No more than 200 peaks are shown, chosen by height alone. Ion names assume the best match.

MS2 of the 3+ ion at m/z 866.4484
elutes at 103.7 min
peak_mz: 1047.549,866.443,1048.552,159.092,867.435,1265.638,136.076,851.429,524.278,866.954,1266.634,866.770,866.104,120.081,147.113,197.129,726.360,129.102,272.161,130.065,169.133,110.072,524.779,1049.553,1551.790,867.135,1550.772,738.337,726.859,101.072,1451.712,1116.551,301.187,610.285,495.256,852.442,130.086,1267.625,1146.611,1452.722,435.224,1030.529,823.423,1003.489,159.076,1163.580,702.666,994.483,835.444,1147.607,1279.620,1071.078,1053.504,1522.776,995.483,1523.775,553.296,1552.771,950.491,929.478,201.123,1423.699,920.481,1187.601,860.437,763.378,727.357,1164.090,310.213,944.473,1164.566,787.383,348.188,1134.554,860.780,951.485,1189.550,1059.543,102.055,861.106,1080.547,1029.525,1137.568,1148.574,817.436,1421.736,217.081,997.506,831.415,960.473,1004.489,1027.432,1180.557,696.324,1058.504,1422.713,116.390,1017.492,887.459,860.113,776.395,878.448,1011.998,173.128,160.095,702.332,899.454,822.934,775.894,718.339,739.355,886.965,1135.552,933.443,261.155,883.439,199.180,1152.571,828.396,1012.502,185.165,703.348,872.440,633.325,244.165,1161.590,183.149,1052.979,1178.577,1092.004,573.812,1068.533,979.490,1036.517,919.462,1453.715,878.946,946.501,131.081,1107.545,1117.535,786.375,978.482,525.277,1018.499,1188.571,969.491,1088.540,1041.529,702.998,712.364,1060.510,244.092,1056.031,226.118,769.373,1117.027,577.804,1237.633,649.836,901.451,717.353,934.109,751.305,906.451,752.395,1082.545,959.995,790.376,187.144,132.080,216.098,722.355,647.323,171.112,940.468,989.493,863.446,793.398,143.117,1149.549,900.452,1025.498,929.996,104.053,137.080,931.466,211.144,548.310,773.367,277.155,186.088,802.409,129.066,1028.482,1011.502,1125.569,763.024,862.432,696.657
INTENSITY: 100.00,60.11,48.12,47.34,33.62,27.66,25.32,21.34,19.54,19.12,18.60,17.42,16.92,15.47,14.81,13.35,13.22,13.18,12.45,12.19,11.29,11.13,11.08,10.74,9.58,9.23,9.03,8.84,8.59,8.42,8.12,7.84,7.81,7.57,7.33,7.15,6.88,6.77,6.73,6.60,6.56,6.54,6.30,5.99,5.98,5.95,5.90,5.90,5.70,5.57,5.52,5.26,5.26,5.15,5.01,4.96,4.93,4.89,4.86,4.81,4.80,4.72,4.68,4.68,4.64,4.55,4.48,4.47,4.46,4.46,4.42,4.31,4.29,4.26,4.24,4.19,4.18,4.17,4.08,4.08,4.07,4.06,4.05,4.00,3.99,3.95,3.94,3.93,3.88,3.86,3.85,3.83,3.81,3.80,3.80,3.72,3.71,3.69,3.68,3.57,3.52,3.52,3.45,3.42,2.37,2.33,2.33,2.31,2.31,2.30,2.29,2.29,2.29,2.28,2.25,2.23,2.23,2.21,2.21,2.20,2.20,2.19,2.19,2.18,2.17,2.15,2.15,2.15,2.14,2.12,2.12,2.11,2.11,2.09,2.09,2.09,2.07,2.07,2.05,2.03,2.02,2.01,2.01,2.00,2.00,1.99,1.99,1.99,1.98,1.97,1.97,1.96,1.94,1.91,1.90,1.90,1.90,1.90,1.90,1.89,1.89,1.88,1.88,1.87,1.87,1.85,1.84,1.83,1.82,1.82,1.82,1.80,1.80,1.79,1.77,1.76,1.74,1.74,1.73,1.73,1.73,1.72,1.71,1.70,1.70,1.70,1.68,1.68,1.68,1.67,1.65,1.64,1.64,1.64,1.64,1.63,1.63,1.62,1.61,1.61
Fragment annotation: 1047.549 -> y9, 866.443 -> precursor(3+), 1048.552 -> y9 13C, 159.092 -> imm. W, 1265.638 -> b12, 136.076 -> imm. Y, 851.429 -> y7, 524.278 -> y9(2+), 1266.634 -> b12 13C, 866.770 -> precursor(3+) 13C, 120.081 -> imm. F, 147.113 -> y1, 197.129 -> int VP, 726.360 -> b13(2+), 129.102 -> y1-H2O, 272.161 -> b3, 169.133 -> int VP-CO, 524.779 -> y9(2+) 13C, 1049.553 -> y9 13C2, 1550.772 -> b14, 738.337 -> y6, 726.859 -> b13(2+) 13C, 101.072 -> imm. Q, 1451.712 -> b13, 1116.551 -> b20-H2O(2+), 610.285 -> y5, 495.256 -> y4, 130.086 -> y1-NH3, 1146.611 -> y10, 1452.722 -> b13 13C, 435.224 -> b4, 1030.529 -> y9-NH3, 159.076 -> b2, 1163.580 -> y20(2+), 835.444 -> b7, 1147.607 -> y10 13C, 1522.776 -> a14, 1523.775 -> a14 13C, 553.296 -> int PVLQD, 950.491 -> y8, 860.437 -> precursor-H2O(3+), 727.357 -> b13(2+) 13C2, 1164.090 -> y20(2+) 13C, 310.213 -> int PVL, 348.188 -> y3, 860.780 -> precursor-H2O(3+) 13C, 861.106 -> precursor-H2O(3+) 13C2, 1080.547 -> b10, 1029.525 -> y9-H2O, 1137.568 -> b11, 817.436 -> b7-H2O, 776.395 -> b14(2+) 13C, 160.095 -> imm. W 13C, 775.894 -> b14(2+), 261.155 -> y2, 633.325 -> b12(2+), 244.165 -> a3, 573.812 -> y10(2+), 979.490 -> b9, 1453.715 -> b13 13C2, 131.081 -> y2(2+), 525.277 -> y9(2+) 13C2, 244.092 -> int QD, 1237.633 -> a12, 717.353 -> b13-H2O(2+), 959.995 -> y17(2+), 216.098 -> int GTG, 1025.498 -> y18(2+), 104.053 -> imm. M, 137.080 -> imm. Y 13C, 548.310 -> b5, 277.155 -> int IY, 186.088 -> int GQ, 1125.569 -> b20(2+)
Call: SAIYLMRSGTGQWVPVLQDFSNK
Chance of being right: 99%
Calculated mass: 2596.3108 Da | Error: +4.8 ppm | Bonds covered: 20 of 22 | Neutral mass: 2596.323 Da | Order not shown by the fragments: S1-A2, S8-G9

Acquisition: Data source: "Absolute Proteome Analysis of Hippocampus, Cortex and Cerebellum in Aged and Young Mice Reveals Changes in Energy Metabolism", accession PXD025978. The sample was taken from Mus musculus. The digestion used trypsin. The fragmentation method was HCD, and the measurements were made on Q Exactive HF.